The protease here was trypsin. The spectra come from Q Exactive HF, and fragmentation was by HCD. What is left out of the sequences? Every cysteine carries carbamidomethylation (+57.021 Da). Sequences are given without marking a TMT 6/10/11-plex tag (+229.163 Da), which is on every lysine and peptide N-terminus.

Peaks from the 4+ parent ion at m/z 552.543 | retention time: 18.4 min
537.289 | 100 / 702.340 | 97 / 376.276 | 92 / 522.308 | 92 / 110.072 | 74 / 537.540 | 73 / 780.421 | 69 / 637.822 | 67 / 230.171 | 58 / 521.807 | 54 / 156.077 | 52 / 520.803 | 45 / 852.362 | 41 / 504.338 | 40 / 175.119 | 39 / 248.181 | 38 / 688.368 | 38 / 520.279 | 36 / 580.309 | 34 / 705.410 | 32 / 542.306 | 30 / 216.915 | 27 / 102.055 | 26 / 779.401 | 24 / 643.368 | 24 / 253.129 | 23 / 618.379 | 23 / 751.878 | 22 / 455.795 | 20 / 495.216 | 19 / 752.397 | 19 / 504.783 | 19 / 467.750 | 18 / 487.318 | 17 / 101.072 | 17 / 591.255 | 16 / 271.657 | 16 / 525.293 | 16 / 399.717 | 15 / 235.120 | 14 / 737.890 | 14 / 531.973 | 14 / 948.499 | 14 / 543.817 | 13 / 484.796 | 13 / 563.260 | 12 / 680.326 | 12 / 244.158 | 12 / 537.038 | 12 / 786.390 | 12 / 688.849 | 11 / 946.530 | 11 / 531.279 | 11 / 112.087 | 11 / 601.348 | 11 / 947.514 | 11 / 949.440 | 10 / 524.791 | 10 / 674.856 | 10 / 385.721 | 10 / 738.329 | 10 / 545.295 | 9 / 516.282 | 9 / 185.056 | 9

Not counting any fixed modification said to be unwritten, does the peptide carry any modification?
No, none.

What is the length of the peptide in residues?
It contains 16 residues.

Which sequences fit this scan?
- VQGEHPGPQDEVSNQK (99%)

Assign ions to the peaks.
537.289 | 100 unassigned / 702.340 | 97 b11++ / 376.276 | 92 y1 / 522.308 | 92 unassigned / 110.072 | 74 imm. H / 537.540 | 73 unassigned / 780.421 | 69 b5 / 637.822 | 67 b10++ / 230.171 | 58 cleaved tag / 521.807 | 54 unassigned / 156.077 | 52 unassigned / 520.803 | 45 unassigned / 852.362 | 41 unassigned / 504.338 | 40 y2 / 175.119 | 39 unassigned / 248.181 | 38 unassigned / 688.368 | 38 unassigned / 520.279 | 36 unassigned / 580.309 | 34 b9++ / 705.410 | 32 y4 / 542.306 | 30 unassigned / 216.915 | 27 unassigned / 102.055 | 26 imm. E / 779.401 | 24 unassigned / 643.368 | 24 b4 / 253.129 | 23 unassigned / 618.379 | 23 y3 / 751.878 | 22 b12++ / 455.795 | 20 unassigned / 495.216 | 19 unassigned / 752.397 | 19 unassigned / 504.783 | 19 unassigned / 467.750 | 18 b7++ / 487.318 | 17 unassigned / 101.072 | 17 imm. Q / 591.255 | 16 unassigned / 271.657 | 16 unassigned / 525.293 | 16 unassigned / 399.717 | 15 unassigned / 235.120 | 14 unassigned / 737.890 | 14 unassigned / 531.973 | 14 unassigned / 948.499 | 14 unassigned / 543.817 | 13 unassigned / 484.796 | 13 unassigned / 563.260 | 12 unassigned / 680.326 | 12 unassigned / 244.158 | 12 y2-NH3++ / 537.038 | 12 unassigned / 786.390 | 12 b13-H2O++ / 688.849 | 11 unassigned / 946.530 | 11 unassigned / 531.279 | 11 unassigned / 112.087 | 11 unassigned / 601.348 | 11 y3-NH3 / 947.514 | 11 unassigned / 949.440 | 10 unassigned / 524.791 | 10 unassigned / 674.856 | 10 unassigned / 385.721 | 10 unassigned / 738.329 | 10 unassigned / 545.295 | 9 unassigned / 516.282 | 9 b8++ / 185.056 | 9 unassigned

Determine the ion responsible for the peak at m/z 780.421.
At m/z 780.421 the ion is b5, which denotes the first 5 residues (VQGEH), charge 1+.

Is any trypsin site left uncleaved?
No missed sites.

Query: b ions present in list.
b4, b5, b7, b8, b9, b10, b11 and b12.

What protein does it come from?
Gasdermin E (Gsdme, F1MAG0), residues 369 to 384 (other genes whose proteins hold it: 1).